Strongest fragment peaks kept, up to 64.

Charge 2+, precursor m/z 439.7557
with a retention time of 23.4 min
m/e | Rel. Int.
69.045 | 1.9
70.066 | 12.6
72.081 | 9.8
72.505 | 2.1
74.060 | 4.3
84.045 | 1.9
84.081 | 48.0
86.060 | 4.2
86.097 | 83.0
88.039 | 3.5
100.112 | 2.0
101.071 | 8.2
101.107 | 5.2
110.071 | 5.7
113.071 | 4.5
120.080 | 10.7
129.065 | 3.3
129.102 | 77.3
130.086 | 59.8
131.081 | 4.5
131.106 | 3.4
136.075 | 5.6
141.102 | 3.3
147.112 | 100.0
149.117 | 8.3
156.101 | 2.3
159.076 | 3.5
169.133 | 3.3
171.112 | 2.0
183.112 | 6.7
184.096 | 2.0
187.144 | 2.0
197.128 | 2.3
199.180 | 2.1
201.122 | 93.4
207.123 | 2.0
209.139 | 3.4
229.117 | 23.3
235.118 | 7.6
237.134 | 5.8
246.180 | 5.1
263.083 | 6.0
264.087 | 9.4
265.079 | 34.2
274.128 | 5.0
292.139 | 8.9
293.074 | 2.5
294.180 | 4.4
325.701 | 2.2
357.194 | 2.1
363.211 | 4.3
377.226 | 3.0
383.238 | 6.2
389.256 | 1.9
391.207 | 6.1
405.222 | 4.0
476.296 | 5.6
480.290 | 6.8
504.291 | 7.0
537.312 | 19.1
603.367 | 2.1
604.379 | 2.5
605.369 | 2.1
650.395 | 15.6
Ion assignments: 147.112 y1; 246.180 y2; 383.238 y3; 480.290 y4; 537.312 y5; 650.395 y6; 325.701 y6(2+); 229.117 b2; 129.102 y1-H2O; 130.086 y1-NH3; 88.039 a1; 201.122 a2; 171.112 int(LG); 207.123 int(PH-CO); 209.139 int(HV-CO); 235.118 int(PH); 237.134 int(HV); 292.139 int(GPH); 391.207 int(GPHV); 405.222 int(LGPH); 70.066 Imm-P; 72.081 Imm-V; 84.081 Imm-K-NH3; 86.097 Imm-L/I; 101.107 Imm-K; 110.071 Imm-H
Call: DLLGPHVK
Confidence: very high
Close rivals: none
Modifications: none | Chemical formula: C40H67N11O11 | Calculated monoisotopic mass: 877.5022 Da | Mass error: -6.0 ppm | Matched intensity: 77% | Bond coverage: 6 of 7 | Protein match: Alanine--tRNA ligase (alaS, A0A0K2GD80) | Location: 577-584 | Organism: Nitrospira moscoviensis | Order not fixed by the main ion series: D1-L2

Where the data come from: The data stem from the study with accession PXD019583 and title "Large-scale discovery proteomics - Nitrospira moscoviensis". In terms of species, the sample is from Nitrospira moscoviensis. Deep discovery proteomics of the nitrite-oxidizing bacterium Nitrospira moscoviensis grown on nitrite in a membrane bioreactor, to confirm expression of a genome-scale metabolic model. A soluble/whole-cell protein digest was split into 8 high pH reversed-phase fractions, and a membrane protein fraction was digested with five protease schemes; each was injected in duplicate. The sample: run type: fraction series; strain: M-1; genome: NZ_CP011801.1; material: cells; medium: NOB mineral salts medium with nitrite; setting: membrane bioreactor, steady state; extract: soluble protein fraction, high pH reversed-phase fractionated; fraction: high pH fraction 3. Cleavage enzyme: trypsin. Instrument: Q Exactive.